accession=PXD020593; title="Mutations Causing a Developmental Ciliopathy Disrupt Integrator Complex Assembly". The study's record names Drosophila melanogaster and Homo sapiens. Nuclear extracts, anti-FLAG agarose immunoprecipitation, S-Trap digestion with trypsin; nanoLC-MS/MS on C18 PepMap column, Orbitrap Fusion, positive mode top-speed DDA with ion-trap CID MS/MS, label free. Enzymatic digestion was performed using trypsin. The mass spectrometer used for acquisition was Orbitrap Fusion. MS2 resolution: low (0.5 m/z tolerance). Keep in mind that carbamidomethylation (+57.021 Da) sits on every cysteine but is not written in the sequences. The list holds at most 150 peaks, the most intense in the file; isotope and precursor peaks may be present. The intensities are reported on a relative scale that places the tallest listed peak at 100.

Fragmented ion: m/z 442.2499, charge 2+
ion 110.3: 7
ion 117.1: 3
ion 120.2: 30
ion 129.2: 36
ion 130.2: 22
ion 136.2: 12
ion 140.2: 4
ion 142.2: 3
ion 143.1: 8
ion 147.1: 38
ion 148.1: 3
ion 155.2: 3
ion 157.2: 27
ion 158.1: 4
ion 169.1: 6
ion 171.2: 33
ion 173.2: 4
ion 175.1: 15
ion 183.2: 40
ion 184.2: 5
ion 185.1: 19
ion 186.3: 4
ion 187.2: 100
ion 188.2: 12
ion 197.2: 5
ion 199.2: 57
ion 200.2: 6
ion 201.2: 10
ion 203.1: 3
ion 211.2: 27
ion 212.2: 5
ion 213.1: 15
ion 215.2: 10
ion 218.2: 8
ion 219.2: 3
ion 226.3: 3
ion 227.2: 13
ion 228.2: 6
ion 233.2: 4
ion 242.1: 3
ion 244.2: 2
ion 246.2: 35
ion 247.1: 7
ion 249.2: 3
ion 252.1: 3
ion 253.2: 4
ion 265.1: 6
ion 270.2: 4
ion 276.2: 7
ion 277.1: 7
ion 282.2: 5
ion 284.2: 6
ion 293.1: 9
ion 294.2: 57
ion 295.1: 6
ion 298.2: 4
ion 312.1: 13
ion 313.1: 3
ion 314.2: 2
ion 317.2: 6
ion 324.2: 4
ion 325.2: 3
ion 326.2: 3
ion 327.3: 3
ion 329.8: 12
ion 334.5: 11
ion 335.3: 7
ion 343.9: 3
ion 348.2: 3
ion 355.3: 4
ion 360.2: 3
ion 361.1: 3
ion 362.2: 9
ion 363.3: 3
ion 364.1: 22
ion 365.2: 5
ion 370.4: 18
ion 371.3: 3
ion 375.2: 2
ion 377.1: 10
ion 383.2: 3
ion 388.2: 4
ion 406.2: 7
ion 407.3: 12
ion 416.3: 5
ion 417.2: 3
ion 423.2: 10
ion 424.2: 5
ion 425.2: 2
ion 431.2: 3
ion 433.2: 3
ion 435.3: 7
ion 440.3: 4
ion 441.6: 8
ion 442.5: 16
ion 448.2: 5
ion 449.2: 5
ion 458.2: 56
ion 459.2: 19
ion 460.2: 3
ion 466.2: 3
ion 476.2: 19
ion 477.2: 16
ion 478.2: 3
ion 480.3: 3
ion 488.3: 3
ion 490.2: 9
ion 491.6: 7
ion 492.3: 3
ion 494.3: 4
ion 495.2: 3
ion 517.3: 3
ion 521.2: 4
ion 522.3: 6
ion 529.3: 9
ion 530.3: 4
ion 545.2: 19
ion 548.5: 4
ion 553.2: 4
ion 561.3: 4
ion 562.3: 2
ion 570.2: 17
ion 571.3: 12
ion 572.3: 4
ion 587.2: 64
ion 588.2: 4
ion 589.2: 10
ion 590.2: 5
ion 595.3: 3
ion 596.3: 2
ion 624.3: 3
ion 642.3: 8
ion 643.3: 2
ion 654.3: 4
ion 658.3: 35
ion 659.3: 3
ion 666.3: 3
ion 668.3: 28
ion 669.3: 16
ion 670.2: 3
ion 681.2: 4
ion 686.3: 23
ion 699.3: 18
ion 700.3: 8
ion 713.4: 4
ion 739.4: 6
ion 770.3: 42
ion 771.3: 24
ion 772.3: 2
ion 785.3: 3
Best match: IAEYLFK - firm
Chemical formula: C44H66N8O11
Mass error: +0.2 ppm
Matched intensity: 19%
Bonds covered: 6 of 6
Observed mass: 882.485 Da
Peak assignments: imm(F) (120.2), imm(Y) (136.2), y1 (147.1), a2 (157.2), b2 (185.1), y2 (294.2), y3 (407.3), y4 (570.2), y5 (699.3), y5 M+1 (700.3), y6 (770.3), y6 M+1 (771.3)